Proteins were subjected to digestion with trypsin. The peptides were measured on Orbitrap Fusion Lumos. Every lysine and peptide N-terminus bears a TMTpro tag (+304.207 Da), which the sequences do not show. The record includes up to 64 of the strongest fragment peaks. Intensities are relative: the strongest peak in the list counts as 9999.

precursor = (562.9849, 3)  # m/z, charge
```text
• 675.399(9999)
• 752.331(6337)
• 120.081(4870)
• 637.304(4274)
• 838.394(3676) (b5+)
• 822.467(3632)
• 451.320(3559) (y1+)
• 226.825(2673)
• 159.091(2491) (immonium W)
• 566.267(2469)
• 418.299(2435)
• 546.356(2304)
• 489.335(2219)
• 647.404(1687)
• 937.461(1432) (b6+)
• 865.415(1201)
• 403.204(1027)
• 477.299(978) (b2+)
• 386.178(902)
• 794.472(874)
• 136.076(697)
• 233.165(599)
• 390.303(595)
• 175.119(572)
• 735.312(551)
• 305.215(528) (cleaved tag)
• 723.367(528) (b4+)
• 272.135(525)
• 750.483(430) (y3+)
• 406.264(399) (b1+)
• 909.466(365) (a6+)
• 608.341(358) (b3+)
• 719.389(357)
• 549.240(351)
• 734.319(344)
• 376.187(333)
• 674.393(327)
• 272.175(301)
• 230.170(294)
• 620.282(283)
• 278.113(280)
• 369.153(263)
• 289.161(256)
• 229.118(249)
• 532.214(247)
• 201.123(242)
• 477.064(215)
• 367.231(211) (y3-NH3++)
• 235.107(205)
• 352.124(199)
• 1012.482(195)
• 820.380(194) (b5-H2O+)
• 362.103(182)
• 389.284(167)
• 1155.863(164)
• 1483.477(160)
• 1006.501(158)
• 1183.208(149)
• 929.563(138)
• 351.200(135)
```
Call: TAMDDVWLK
Probability: 0.99
Runners-up: nothing close
PTMs: only the fixed ones; Molecular formula: C64[13C]14H125N13[15N]4O21S; Calculated mass: 1685.9308 Da; Precursor mass error: +1.2 ppm; Matched intensity: 21%; Bonds covered: 7 of 8
Likely also present: LAGEFLDAYNNR, charge 3, m/z 562.96; its peaks: y1+ 175.12, y2+ 289.16, y3+ 403.20, b2+ 489.34, b3+ 546.36, y4+ 566.27, y5+ 637.30, b4+ 675.40, y6+ 752.33, b5+ 822.47, y7+ 865.42, y8+ 1012.48